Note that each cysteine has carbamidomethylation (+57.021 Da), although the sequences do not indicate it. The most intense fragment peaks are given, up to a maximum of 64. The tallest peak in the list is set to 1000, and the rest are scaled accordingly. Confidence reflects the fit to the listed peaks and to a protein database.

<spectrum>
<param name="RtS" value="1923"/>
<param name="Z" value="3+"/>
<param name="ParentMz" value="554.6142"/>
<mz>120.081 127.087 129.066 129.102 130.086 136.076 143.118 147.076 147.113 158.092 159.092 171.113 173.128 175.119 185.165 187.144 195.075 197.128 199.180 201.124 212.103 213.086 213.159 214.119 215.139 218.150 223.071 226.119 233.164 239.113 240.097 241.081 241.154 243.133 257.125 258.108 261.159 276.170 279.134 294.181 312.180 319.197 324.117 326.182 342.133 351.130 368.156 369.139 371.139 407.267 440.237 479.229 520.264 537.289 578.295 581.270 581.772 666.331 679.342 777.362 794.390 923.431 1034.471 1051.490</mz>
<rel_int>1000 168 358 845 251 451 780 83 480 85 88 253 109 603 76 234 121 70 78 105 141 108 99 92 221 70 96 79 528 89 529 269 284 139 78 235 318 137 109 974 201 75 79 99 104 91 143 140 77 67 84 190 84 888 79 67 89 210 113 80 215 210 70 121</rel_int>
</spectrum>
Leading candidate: (+27.99)-VLLEQQEQEPQHR
Estimated probability: 0.85
PTMs: formylation on the N-terminus
Molecular formula: C70H112N22O25
Theoretical neutral mass: 1660.8169 Da
Error: +2.3 ppm
Intensity explained: 24%
Measured neutral mass: 1660.821 Da
Residues the ladder does not order: V1-L2, L3-Q5
Fragment matches: y1 = 175.12, y2 = 312.18, y3 = 440.24, y4 = 537.29, y5 = 666.33, y6 = 794.39, y7 = 923.43, y8 = 1051.49, b2 = 241.15, y1-NH3 = 158.09, y4-NH3 = 520.26, y6-NH3 = 777.36, y8-NH3 = 1034.47, y9-H2O^2+ = 581.27, a2 = 213.16, y9-H2O^2+ 13C = 581.77

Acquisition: Proteins were digested with trypsin. Fragmentation by HCD.